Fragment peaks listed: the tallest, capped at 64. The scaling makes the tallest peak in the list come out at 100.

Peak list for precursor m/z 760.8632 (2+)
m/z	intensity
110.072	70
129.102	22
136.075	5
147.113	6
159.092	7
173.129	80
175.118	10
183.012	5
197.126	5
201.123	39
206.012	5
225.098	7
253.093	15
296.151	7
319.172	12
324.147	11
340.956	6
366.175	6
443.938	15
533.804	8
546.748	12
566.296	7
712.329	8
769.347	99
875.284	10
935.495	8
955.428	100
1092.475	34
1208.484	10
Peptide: TVIDHWGYTESGR
Confidence in the match: 0.99
Alternatives: none found
Theoretical neutral mass: 1519.7056 Da
Precursor error: +4.1 ppm
Intensity explained: 84%
Backbone bonds with an ion: 7 of 12
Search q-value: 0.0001
Explained peaks: y1 +R 175.118; y3 +SG 319.172; y6 +YTE 712.329; y7 +G 769.347; y8 +W 955.428; y9 +H 1092.475; y9^2+ 546.748; b2 +TV 201.123; b5 +IDH 566.296; a2 173.129; internal-DH-28 225.098; internal-DH 253.093; internal-HW-28 296.151; internal-HW 324.147; internal-IDH 366.175; immonium H 110.072; immonium Y 136.075; immonium W 159.092

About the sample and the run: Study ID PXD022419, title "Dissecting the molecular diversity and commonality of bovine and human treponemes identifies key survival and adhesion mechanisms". Sample conditions: material: cell pellet. Proteolytic enzyme: trypsin. Instrument = Q Exactive.